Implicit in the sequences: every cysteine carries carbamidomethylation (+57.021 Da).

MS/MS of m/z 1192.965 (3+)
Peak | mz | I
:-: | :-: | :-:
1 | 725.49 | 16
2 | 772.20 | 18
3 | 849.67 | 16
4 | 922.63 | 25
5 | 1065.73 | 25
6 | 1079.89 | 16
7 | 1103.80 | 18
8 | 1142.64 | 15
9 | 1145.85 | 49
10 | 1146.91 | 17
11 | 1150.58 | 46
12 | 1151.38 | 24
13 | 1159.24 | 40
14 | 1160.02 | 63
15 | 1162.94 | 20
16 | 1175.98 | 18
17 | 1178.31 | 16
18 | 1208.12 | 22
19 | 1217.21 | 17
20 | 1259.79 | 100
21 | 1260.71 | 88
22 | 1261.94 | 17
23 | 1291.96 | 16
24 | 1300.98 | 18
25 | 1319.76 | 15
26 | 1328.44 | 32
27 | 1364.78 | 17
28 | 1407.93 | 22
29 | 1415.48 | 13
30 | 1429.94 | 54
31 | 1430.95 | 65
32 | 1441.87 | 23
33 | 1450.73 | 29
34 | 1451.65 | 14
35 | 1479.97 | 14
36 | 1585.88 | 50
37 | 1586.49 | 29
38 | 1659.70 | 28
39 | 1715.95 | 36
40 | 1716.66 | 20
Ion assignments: 849.67 [y8] | 1145.85 [y11] | 1430.95 [y14] | 1328.44 [y27²⁺] | 922.63 [b8] | 1159.24 [b23²⁺] | 1300.98 [b26²⁺] | 1364.78 [b27²⁺] | 1415.48 [b28²⁺] | 1450.73 [b29²⁺] | 1585.88 [b32²⁺] | 1659.70 [b33²⁺] | 1291.96 [b26-H2O²⁺] | 1441.87 [y29²⁺ or b29-H2O²⁺] | 1146.91 [y11 M+1]
Best candidate: FAAEEFKVPAATSAIITNDGIGIN[Deamidated]PAQTAGNVFLK [very weak] or FAAEEFKVPAATSAIITN[Deamidated]DGIGINPAQTAGNVFLK [very weak] or FAAEEFKVPAATSAIITNDGIGINPAQTAGNVFLK as its M+1 isotope [very weak]
Neutral mass: 3575.873 Da

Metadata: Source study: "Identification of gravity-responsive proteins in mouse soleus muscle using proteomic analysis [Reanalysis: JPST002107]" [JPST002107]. This sample is of Mus musculus origin. Proteomic study of mouse soleus muscle under altered gravity (spaceflight, hypergravity and hindlimb unloading) to find gravity-responsive proteins linked to muscle and bone loss. Muscles from male C57BL/6J mice were analysed against matched controls, and soluble and insoluble protein fractions appear to have been measured separately. Soleus muscle proteins, apparently split into soluble and insoluble fractions, tryptic digestion, LC-MS/MS data-dependent acquisition on LTQ Orbitrap Elite; Mascot search against UniProt, 1% FDR; label-free quantification in Progenesis. Enzyme used for proteolysis: trypsin. Instrument = LTQ Orbitrap Elite; fragmentation = CID. Low-resolution MS/MS; allow 0.5 m/z on fragment masses.